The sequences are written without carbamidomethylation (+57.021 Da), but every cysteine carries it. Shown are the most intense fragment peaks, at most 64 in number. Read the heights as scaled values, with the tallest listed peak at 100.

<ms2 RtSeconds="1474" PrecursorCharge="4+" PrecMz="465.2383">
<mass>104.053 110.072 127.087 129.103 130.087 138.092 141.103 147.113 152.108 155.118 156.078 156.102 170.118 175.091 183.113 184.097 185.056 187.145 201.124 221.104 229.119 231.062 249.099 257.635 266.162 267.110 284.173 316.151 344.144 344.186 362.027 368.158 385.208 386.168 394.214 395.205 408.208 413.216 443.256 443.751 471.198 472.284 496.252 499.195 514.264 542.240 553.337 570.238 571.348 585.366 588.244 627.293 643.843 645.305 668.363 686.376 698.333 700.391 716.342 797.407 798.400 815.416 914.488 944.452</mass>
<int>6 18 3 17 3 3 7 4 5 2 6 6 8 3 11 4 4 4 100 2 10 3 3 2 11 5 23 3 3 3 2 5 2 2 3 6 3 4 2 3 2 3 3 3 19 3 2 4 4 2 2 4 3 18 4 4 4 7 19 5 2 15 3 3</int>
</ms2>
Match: DLDDLK(hib)KEVAMTEHK
Conf.: about even
Other candidates: DLDDLKK(hib)EVAMTEHK - less likely
Source protein: Sodium/potassium-transporting ATPase subunit alpha-3 (Atp1a3, Q6PIC6)
Protein positions: 21-35
Organism: Mus musculus
Observed mass: 1856.924 Da
Ion assignments for the leading candidate: 104.053: immonium M; 110.072: immonium H; 129.103: y1-H2O; 130.087: y1-NH3; 147.113: y1; 201.124: a2; 229.119: b2; 231.062: int. DD; 249.099: int. EH-H2O; 257.635: y4++; 266.162: y2-H2O; 267.110: int. EH; 284.173: y2; 316.151: a3; 344.144: b3; 368.158: int. TEH; 395.205: y3-H2O; 408.208: y7++; 413.216: y3; 496.252: y4-H2O; 499.195: int. MTEH; 514.264: y4; 571.348: int. DLK(hib)K; 585.366: int. LK(hib)KE; 627.293: y5-H2O; 643.843: y10++; 645.305: y5; 698.333: y6-H2O; 700.391: y11++; 716.342: y6; 797.407: y7-H2O; 815.416: y7; 914.488: b7; 944.452: y8

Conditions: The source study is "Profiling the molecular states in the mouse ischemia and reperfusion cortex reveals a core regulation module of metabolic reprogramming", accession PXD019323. The origin of the sample is Mus musculus. The protease used was trypsin. Fragmentation was carried out by HCD, with Q Exactive Plus as the instrument.